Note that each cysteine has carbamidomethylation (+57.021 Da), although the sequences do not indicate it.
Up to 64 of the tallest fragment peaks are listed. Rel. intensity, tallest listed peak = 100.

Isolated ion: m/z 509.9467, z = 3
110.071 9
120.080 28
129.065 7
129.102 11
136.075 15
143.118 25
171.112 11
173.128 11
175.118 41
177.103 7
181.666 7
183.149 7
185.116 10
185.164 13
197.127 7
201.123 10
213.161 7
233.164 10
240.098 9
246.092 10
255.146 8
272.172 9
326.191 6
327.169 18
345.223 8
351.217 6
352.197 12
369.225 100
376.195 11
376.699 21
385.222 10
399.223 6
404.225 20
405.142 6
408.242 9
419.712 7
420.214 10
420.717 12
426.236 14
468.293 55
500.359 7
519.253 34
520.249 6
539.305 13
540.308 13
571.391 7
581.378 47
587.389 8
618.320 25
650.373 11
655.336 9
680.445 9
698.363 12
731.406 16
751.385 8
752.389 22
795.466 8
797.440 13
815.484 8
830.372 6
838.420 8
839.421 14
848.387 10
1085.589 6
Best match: SGVTVSMADVLVPPR
Est. probability: 0.99
Mods: none | Elemental formula: C66H114N18O21S | Monoisotopic mass: 1526.8127 Da | Backbone bonds with an ion: 7 of 14 | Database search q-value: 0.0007 | Protein match: DNA-directed RNA polymerase subunit beta' (rpoC, P9WGY7) | Residues: 727-741 | Neutral mass: 1526.818 Da | Residues whose order the peaks leave open: S1-A8
Peak assignments: 369.225 (y3), 468.293 (y4), 581.378 (y5), 175.118 (y1), 327.169 (b4-18), 426.236 (b5-18), 352.197 (y3-17), 848.387 (b9), 185.116 (y3^2), 680.445 (y6), 272.172 (y2), 795.466 (y7), 255.146 (y2-17), 830.372 (b9-18), 399.223 (internal ADVL), 405.142 (internal SMAD)
Likely co-fragmented peptide: GLEQFLSPDGHAVR, 3+, precursor 509.26. Ions: 171.112 (b2), 345.223 (y3), 539.305 (y5), 751.385 (y7), 838.420 (y8)

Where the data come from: Sample: Mycobacterium tuberculosis H37Rv. For digestion, trypsin was used. Mass spectrometer: Orbitrap Eclipse.